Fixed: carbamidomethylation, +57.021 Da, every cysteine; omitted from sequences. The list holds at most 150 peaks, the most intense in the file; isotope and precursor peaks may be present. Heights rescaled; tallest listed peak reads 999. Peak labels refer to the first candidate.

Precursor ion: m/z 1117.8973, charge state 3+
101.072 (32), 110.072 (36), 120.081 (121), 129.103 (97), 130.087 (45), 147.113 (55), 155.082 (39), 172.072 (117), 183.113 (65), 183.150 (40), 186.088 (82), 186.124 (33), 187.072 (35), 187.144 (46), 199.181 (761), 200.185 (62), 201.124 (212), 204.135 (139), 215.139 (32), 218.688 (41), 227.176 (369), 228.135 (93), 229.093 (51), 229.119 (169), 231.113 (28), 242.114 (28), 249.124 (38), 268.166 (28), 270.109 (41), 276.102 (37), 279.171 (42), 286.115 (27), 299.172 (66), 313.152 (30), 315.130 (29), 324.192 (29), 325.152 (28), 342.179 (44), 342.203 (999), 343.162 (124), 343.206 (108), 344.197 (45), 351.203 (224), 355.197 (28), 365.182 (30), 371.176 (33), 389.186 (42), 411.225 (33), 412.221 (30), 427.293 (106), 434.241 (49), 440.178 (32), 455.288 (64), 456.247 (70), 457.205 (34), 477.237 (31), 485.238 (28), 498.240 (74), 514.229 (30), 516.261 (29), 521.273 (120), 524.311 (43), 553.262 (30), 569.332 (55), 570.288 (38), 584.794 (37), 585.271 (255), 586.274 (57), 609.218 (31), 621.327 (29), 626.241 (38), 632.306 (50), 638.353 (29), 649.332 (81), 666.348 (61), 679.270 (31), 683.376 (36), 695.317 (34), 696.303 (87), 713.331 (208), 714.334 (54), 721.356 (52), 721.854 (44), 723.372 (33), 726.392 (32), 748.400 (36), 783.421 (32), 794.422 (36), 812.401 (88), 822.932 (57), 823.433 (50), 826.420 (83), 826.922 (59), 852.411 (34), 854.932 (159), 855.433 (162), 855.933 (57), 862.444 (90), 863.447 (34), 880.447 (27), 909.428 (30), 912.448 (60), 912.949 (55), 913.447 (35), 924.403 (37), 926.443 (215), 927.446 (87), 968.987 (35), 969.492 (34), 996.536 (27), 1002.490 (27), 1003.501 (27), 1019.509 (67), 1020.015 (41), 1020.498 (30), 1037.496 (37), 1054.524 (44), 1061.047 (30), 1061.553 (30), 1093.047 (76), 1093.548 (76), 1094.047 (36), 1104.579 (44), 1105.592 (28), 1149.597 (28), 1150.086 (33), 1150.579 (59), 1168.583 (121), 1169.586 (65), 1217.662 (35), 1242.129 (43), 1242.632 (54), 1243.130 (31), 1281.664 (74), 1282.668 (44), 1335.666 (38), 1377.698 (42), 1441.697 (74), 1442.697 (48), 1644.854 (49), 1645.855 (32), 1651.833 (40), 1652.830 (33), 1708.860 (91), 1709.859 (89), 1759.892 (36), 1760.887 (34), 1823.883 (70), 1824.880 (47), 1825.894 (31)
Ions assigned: 147.113 is y1, 204.135 is y2, 351.203 is y3, 498.240 is y4, 585.271 is y5, 713.331 is y6, 812.401 is y7, 1168.583 is y9, 584.794 is y9^2, 1281.664 is y10, 1441.697 is y11, 721.356 is y11^2, 1651.833 is y13, 826.420 is y13^2, 1708.860 is y14, 854.932 is y14^2, 1823.883 is y15, 912.448 is y15^2, 968.987 is y16^2, 1019.509 is y17^2, 1093.047 is y18^2, 1149.597 is y19^2, 1242.129 is y21^2, 227.176 is b2, 342.203 is b3, 455.288 is b4, 569.332 is b5, 683.376 is b6, 1054.524 is b10, 129.103 is y1-18, 130.087 is y1-17, 186.124 is y2-18, 434.241 is y4-64, 521.273 is y5-64, 649.332 is y6-64, 695.317 is y6-18, 696.303 is y6-17, 748.400 is y7-64, 862.444 is y8-64, 1104.579 is y9-64, 1217.662 is y10-64, 1377.698 is y11-64, 794.422 is y13-64^2, 1644.854 is y14-64, 822.932 is y14-64^2, 1759.892 is y15-64, 880.447 is y15-64^2, 1061.047 is y18-64^2, 324.192 is b3-18, 666.348 is b6-17, 723.372 is b7-17, 852.411 is b8-17, 909.428 is b9-17, 1037.496 is b10-17, 1150.579 is b11-17, 199.181 is a2, 427.293 is a4, 155.082 is internal GP, 172.072 is internal NG, 186.088 is internal GQ, 187.072 is internal GE, 187.144 is internal TI-28, 201.124 is internal ID-28, 215.139 is internal TI, 228.135 is internal LN, 229.093 is internal NN, 229.119 is internal ID, 231.113 is internal FT-18, 249.124 is internal FT, 268.166 is internal GPL, 270.109 is internal DGP, 286.115 is internal NNG, 299.172 is internal GQI, 315.130 is internal EGQ, 342.179 is internal LNN, 343.162 is internal DLN, 371.176 is internal PLC, 456.247 is internal IDLN, 457.205 is internal DLNN, 477.237 is internal FTID, 516.261 is internal CLK(gg), 101.072 is immonium Q, 120.081 is immonium F, 200.185 is a2 M+1, 343.206 is b3 M+1, 586.274 is y5 M+1, 714.334 is y6 M+1, 721.854 is y11^2 M+1, 823.433 is y14-64^2 M+1, 826.922 is y13^2 M+1, 855.433 is y14^2 M+1, 855.933 is y14^2 M+2, 863.447 is y8-64 M+1, 912.949 is y15^2 M+1, 913.447 is y15^2 M+2, 969.492 is y16^2 M+1, 1020.015 is y17^2 M+1, 1061.553 is y18-64^2 M+1, 1093.548 is y18^2 M+1, 1094.047 is y18^2 M+2, 1169.586 is y9 M+1, 1242.632 is y21^2 M+1, 1243.130 is y21^2 M+2, 1282.668 is y10 M+1, 1442.697 is y11 M+1, 1645.855 is y14-64 M+1, 1652.830 is y13 M+1, 1709.859 is y14 M+1, 1760.887 is y15-64 M+1, 1824.880 is y15 M+1, 1825.894 is y15 M+2
Sequence: LIDLNNGEGQIFTIDGPLCLK(gg)NVQSM(ox)FGK
Posterior probability: 99%
Calculated monoisotopic mass: 3350.6639 Da | Precursor error: +1.8 ppm | Intensity explained: 85% | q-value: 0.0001 | Observed mass: 3350.670 Da

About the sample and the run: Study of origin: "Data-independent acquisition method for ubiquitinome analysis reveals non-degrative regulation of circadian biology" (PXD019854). Species: Homo sapiens. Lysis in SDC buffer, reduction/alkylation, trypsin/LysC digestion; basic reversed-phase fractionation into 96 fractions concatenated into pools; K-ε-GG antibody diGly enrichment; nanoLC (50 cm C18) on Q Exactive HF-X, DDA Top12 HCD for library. Conditions of this sample: strain: U2OS; material: cells; treatment: MG132 (proteasome inhibitor); dose: 10 µM; time: 4 h; medium: DMEM with 10% fetal bovine serum; extract: diGly (K-ε-GG) antibody enrichment; fraction: pool P2. Proteolytic enzyme: trypsin. The data were collected using HCD fragmentation.